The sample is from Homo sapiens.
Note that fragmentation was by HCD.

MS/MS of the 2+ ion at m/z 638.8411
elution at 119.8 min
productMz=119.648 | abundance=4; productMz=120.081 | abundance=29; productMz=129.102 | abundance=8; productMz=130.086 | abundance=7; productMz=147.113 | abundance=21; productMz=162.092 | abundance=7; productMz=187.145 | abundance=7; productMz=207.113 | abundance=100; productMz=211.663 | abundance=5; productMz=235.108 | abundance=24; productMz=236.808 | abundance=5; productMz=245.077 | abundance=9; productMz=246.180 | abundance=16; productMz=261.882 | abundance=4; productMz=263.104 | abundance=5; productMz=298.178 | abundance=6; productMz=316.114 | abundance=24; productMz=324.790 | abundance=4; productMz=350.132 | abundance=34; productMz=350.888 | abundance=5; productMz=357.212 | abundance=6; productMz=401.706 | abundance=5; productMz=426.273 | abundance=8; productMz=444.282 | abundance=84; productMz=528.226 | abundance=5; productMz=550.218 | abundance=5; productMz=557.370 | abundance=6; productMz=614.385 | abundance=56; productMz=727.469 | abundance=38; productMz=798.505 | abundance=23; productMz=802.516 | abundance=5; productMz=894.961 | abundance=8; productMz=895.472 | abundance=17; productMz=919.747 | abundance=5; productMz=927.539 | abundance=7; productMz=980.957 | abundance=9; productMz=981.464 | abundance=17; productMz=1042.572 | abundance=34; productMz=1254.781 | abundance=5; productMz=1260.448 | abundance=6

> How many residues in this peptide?
12 amino acid residues.

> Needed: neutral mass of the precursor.
The calculation (m/z − 1.00728) × 2 returns 1275.668 Da.

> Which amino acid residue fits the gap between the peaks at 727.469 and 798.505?
Subtraction gives 71.036, which matches the residue mass of alanine (A) (71.037).

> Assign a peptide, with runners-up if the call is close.
SFDEALGLPTVK (very strong, 99%)

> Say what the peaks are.
207.113 a2
444.282 y4
614.385 y6
727.469 y7
1042.572 y10
350.132 b3
120.081 immonium F
235.108 b2
316.114 internal DEA
798.505 y8
147.113 y1
246.180 y2
245.077 internal DE
426.273 y4-H2O
129.102 y1-H2O
130.086 y1-NH3
927.539 y9
557.370 y5
298.178 internal PTV
550.218 b5
263.104 internal FD

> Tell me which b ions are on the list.
b2, b3 and b5.

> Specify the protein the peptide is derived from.
Methylmalonyl-CoA mutase, mitochondrial (MMUT, P22033), residues 389 to 400.

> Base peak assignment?
The identity of the m/z 207.113 peak is a2: the first 2 residues (SF), charge 1+, minus CO.